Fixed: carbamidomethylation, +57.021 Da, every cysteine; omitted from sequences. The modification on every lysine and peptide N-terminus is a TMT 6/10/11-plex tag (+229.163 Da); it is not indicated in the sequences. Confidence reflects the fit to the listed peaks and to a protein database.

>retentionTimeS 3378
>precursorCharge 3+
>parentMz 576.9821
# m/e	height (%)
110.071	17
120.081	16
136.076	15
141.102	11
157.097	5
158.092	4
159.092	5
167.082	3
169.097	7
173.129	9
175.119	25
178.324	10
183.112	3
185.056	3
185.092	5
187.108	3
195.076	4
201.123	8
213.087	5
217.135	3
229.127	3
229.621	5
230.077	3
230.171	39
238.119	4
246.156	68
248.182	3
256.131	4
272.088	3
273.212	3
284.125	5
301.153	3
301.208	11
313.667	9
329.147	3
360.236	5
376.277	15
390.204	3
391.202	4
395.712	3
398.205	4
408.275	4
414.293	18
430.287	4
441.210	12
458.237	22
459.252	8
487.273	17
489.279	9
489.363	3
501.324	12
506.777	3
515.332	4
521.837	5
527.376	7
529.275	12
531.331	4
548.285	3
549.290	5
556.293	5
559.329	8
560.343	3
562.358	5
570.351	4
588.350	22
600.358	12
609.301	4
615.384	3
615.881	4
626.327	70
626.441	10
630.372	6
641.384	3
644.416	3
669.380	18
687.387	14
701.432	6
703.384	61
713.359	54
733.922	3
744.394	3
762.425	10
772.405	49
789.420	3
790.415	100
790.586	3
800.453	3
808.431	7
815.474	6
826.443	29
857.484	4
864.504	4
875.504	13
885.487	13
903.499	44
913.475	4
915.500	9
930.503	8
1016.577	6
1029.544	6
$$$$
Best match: ALSSDSILSPAPDAR
Confidence: high
PTMs: only the fixed ones
Calculated mass: 1727.9257 Da
Precursor error: -0.7 ppm
Matched intensity: 67%
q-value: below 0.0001
Source protein: Mitotic interactor and substrate of PLK1 (MISP, Q8IVT2)
Protein positions: 392-406
Organism: Homo sapiens
Stretches of unproven order: S4-D5, P12-D13
Interpreted peaks:
y1 +R: 175.119
y2 +A: 246.156
y4 +PD: 458.237
y4++: 229.621
y5 +A: 529.275
y6 +P: 626.327
y6++: 313.667
y7 +S: 713.359
y8 +L: 826.443
b1 +A: 301.208
b2 +L: 414.293
b3 +S: 501.324
b5 +SD: 703.384
b6 +S: 790.415
b7 +I: 903.499
b8 +L: 1016.577
y1-NH3: 158.092
y2-NH3: 229.127
y4-NH3: 441.210
y6-NH3: 609.301
y8-H2O: 808.431
b4-H2O: 570.351
b6-H2O: 772.405
b7-H2O: 885.487
a1: 273.212
a6: 762.425
a7: 875.504
internal PA-CO: 141.102
internal SP-CO: 157.097
internal SP-H2O: 167.082
internal PA: 169.097
internal LS-CO: 173.129
internal LS-H2O: 183.112
internal SP: 185.092
internal LS: 201.123
internal PD: 213.087
internal SPA-H2O: 238.119
internal SPA: 256.131
internal APD: 284.125
whole tag: 230.171

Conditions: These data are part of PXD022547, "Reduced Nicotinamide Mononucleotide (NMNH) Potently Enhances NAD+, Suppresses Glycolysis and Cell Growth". Material from Homo sapiens was analysed. Sample conditions: material: cultured cells. The digest was prepared with trypsin. Fragmentation was carried out by HCD, with Orbitrap Fusion Lumos as the instrument.